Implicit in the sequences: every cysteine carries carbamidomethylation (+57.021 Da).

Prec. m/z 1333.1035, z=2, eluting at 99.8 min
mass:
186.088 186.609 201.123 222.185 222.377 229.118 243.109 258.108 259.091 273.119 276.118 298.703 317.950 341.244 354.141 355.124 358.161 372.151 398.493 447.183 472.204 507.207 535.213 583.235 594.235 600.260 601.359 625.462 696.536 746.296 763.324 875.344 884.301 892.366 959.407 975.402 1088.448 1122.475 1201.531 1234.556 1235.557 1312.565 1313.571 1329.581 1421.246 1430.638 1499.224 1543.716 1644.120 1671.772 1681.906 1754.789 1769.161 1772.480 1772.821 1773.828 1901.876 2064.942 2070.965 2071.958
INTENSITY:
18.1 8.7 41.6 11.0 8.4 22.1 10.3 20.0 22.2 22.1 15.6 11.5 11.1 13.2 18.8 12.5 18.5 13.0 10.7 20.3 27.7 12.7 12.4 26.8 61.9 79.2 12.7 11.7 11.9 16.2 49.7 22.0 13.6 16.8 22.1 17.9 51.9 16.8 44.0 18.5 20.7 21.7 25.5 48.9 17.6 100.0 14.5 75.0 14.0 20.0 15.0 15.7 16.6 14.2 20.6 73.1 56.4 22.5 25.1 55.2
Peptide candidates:
#1 DIENQYETQITQIEHEVSSSGQE isolated at M+1 - 90%
Chemical formula: C110H170N30O47
Share of listed intensity explained: 83%
Cleavages seen: 16 of 22
Ions assigned: [(1430.638, "y13"), (600.260, "b5"), (1543.716, "y14"), (1773.828, "y16 iso1"), (594.235, "y6"), (1901.876, "y17"), (2071.958, "b17 iso1"), (1088.448, "y10"), (763.324, "b6"), (1329.581, "y12"), (1201.531, "y11"), (201.123, "a2"), (472.204, "b4"), (583.235, "b5-NH3"), (1313.571, "y12-NH3 iso1"), (2070.965, "b17"), (2064.942, "y18"), (259.091, "y2-NH3"), (229.118, "b2"), (959.407, "y9"), (273.119, "int. SGQ"), (875.344, "b7-NH3"), (1312.565, "y12-NH3"), (1235.557, "b10 iso1"), (1772.821, "y16"), (258.108, "y2-H2O"), (1671.772, "y15"), (354.141, "int. ENQ-H2O"), (358.161, "b3"), (1234.556, "b10"), (186.088, "int. GQ"), (975.402, "b8-H2O"), (892.366, "b7"), (746.296, "b6-NH3"), (1754.789, "y16-H2O"), (276.118, "y2"), (372.151, "int. ENQ"), (507.207, "y5"), (535.213, "int. ENQY"), (243.109, "int. NQ")]

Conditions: Organism of origin: Homo sapiens. Sample details: strain: A549; material: cells; treatment: TNF-alpha; extract: FLAG-TNF receptor complex pull-down, in-gel digestion; method: SILAC labelling; fraction: 2. Fragmentation = HCD.